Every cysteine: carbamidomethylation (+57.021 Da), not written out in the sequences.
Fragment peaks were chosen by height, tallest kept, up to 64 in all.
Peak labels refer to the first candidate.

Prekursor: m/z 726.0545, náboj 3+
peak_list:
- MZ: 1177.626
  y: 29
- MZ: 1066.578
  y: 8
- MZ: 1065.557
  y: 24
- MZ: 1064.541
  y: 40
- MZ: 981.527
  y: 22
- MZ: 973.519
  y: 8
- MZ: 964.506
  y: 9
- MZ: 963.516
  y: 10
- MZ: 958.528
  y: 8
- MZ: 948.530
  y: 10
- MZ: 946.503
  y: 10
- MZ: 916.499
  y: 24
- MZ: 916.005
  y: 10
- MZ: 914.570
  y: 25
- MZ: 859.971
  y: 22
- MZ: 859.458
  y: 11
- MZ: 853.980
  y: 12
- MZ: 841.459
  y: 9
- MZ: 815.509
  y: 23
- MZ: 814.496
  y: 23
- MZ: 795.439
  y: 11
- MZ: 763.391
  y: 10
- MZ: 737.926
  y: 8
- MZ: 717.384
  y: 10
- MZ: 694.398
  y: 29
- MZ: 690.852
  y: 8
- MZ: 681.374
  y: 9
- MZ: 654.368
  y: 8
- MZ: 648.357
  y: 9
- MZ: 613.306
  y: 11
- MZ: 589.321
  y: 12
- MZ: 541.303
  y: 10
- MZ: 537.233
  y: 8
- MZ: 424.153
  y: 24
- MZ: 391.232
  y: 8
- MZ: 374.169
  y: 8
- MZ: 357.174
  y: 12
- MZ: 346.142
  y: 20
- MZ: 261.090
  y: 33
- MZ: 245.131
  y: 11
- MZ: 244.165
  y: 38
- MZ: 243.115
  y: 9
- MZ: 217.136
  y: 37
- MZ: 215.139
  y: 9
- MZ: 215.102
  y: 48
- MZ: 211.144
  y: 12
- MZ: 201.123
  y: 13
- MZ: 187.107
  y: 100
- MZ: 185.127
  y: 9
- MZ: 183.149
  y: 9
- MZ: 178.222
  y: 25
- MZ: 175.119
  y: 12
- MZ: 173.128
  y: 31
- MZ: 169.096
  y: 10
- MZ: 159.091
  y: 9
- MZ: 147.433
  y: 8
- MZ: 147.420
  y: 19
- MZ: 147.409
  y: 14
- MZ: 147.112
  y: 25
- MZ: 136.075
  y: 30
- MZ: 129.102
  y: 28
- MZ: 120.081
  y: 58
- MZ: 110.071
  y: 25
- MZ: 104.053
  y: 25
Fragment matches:
y1 +K	147.112
y5	648.357
y6 +D	763.391
y8 +SL	963.516
y9 +T	1064.541
y10 +L	1177.626
y10 2+	589.321
y12 2+ +AL	681.374
y13 2+ +L	737.926
y15 2+ +EN	859.458
y16 2+ +L	916.005
y17 2+ +M	981.527
b2 +DV	215.102
b3 +M	346.142
y1-H2O	129.102
a2	187.107
internal-LEN	357.174
internal-MLE	374.169
imm M	104.053
imm H	110.071
y8 iso1	964.506
y9 iso1	1065.557
y9 iso2	1066.578
ID: DVMLENLALLTSLDVHHQK
Assignment confidence: 0.99
Mods: none
Elemental formula: C95H158N26O30S
Calculated mass: 2175.1358 Da
Error: +2.7 ppm
Bonds covered: 11 of 18
Observed mass: 2175.142 Da
Order not shown by the fragments: D1-V2, E5-N6, A8-L9, S12-L13, V15-Q18

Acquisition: Conditions of this sample: run type: standard; material: synthetic tryptic peptide pool. Note that the data were acquired on Orbitrap Fusion ETD with HCD fragmentation. Material: synthetic peptides.